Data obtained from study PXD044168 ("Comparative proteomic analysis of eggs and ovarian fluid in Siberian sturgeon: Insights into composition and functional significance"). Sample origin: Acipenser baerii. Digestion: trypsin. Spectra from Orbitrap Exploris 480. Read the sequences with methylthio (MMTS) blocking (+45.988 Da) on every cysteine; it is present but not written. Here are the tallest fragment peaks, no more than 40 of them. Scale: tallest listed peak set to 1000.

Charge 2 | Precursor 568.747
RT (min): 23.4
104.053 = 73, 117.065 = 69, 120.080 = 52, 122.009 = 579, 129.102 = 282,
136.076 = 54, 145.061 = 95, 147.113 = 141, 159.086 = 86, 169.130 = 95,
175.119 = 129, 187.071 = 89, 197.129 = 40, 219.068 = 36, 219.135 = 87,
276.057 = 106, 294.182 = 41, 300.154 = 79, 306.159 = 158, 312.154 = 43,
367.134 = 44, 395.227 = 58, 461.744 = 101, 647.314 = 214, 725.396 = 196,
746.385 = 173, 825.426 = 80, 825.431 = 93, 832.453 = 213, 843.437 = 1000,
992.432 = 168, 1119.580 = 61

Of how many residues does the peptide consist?
Residues: 10.

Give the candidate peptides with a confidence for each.
GSCPVDHTFK
Probability: 99%

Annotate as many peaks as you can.
- a2, 117.065
- imm F, 120.080
- y1-H2O, 129.102
- b2, 145.061
- y1, 147.113
- internal PV, 197.129
- y2, 294.182
- internal PVD, 312.154
- y3, 395.227
- y5, 647.314
- y6, 746.385
- y7-H2O, 825.426
- y7, 843.437
- y8, 992.432